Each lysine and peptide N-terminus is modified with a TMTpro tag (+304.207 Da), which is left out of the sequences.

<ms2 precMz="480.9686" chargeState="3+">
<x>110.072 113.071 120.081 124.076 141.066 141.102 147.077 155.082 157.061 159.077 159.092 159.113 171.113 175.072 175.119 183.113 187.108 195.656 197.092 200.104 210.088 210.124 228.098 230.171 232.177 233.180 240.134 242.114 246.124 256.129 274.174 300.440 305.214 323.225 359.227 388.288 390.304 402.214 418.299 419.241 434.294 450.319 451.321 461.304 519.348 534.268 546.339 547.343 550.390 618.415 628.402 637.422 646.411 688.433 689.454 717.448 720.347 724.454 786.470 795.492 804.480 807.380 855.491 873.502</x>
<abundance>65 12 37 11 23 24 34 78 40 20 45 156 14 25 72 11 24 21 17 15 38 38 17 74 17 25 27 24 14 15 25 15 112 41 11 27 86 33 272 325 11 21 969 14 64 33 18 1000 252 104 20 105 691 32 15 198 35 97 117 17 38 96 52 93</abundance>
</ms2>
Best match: IEVASSVK
How sure: confident, 99%
Mods: only the fixed ones | Calculated mass: 1439.8845 Da | Precursor error: -0.3 ppm | Matched intensity: 76% | Neutral mass: 1439.884 Da
Peak identities: 141.07 [AS-H2O internal], 147.08 [SS-CO internal], 157.06 [SS-H2O internal], 159.08 [AS internal], 159.11 [SV-CO internal], 171.11 [VA internal], 175.07 [SS internal], 187.11 [SV internal], 305.21 [cleaved tag], 390.30 [a1], 418.30 [b1], 434.29 [y1-NH3], 451.32 [y1], 519.35 [a2], 547.34 [b2], 550.39 [y2], 618.42 [a3], 628.40 [b3-H2O], 637.42 [y3], 646.41 [b3], 689.45 [a4], 717.45 [b4], 724.45 [y4], 786.47 [b5-H2O], 795.49 [y5], 804.48 [b5], 873.50 [b6-H2O]

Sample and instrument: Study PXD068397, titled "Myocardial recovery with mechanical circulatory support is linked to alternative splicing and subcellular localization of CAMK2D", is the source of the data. Sampled organism(s): Homo sapiens. The sample was digested using trypsin. The spectra were recorded on Q Exactive HF-X. Fragment m/z values are singly charged equivalents where a charge could be assigned, and as recorded otherwise.